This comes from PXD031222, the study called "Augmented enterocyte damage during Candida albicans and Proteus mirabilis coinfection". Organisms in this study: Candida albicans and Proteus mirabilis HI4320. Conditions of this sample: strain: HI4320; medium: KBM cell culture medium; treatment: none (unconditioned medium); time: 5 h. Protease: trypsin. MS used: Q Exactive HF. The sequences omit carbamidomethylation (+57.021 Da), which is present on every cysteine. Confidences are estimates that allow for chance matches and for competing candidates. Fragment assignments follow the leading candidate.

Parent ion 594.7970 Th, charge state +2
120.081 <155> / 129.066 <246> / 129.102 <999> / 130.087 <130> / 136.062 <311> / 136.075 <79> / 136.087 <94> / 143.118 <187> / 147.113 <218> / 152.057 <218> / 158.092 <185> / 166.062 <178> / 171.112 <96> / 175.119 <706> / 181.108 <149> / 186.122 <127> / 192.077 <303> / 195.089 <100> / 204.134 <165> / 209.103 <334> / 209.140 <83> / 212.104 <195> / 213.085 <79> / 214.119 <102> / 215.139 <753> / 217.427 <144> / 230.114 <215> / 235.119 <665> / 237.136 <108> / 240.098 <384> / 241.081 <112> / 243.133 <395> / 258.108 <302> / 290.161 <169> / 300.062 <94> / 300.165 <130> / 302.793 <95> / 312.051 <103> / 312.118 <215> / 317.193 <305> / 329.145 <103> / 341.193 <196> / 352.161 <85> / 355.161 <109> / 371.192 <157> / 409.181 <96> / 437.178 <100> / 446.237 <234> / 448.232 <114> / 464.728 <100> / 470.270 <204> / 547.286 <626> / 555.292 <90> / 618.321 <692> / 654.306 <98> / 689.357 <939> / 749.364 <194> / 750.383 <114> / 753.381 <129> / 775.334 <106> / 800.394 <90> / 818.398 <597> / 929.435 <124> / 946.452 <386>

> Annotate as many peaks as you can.
175.12  y1
317.19  y3
446.24  y4
547.29  y5
618.32  y6
689.36  y7
818.40  y8
946.45  y9
243.13  b2
371.19  b3
158.09  y1-NH3
300.17  y3-NH3
800.39  y8-H2O
929.44  y9-NH3
464.73  y9-H2O^2+
215.14  a2
230.11  internal-EQ-CO
240.10  internal-EQ-H2O
258.11  internal-EQ
329.15  internal-QEA

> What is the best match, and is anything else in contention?
LEQEAATEAAR, probability 99%

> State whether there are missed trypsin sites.
None were missed.

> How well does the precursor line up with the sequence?
That is an error of +1.0 ppm, since the calculated m/z is 594.7964.